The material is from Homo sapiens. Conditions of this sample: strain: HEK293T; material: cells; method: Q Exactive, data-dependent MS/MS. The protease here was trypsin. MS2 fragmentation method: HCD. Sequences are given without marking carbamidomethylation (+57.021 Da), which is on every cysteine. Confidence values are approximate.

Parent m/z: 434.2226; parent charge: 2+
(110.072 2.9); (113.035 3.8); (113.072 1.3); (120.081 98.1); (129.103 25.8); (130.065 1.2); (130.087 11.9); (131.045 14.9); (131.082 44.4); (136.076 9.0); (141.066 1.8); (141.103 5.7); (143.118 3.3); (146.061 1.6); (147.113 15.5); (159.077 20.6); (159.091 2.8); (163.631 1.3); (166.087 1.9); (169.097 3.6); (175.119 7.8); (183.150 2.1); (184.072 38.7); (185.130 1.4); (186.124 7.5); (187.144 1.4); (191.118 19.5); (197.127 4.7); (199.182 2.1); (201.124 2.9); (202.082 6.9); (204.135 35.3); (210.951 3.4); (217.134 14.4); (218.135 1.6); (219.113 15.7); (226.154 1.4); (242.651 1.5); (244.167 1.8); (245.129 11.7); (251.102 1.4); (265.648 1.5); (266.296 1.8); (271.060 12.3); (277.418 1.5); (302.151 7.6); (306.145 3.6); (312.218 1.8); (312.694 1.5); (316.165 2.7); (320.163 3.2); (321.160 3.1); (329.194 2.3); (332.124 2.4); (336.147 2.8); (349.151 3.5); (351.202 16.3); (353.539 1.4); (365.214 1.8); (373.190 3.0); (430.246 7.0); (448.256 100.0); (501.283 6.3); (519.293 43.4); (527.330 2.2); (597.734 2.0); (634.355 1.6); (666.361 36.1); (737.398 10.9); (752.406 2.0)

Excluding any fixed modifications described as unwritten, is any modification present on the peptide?
Yes, the following: carbamylation on the N-terminus.

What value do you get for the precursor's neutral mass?
Take the m/z, subtract 1.00728, multiply what remains by 2, and you get 866.431 Da.

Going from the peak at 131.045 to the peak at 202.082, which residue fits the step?
Gap: 71.037 | Match: alanine (A) | Residue mass: 71.037

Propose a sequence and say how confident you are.
[Carbamyl]-SAFAPFGK
Probability: 0.99

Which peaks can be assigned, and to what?
147.11 = y1, 204.14 = y2, 351.20 = y3, 448.26 = y4, 519.29 = y5, 666.36 = y6, 737.40 = y7, 131.05 = b1, 202.08 = b2, 349.15 = b3, 129.10 = y1-H2O, 130.09 = y1-NH3, 186.12 = y2-H2O, 430.25 = y4-H2O, 184.07 = b2-H2O, 141.10 = internal AP-CO, 169.10 = internal AP, 191.12 = internal AF-CO, 217.13 = internal PF-CO, 219.11 = internal AF, 245.13 = internal PF, 302.15 = internal PFG, 316.17 = internal FAP, 373.19 = internal APFG, 120.08 = imm F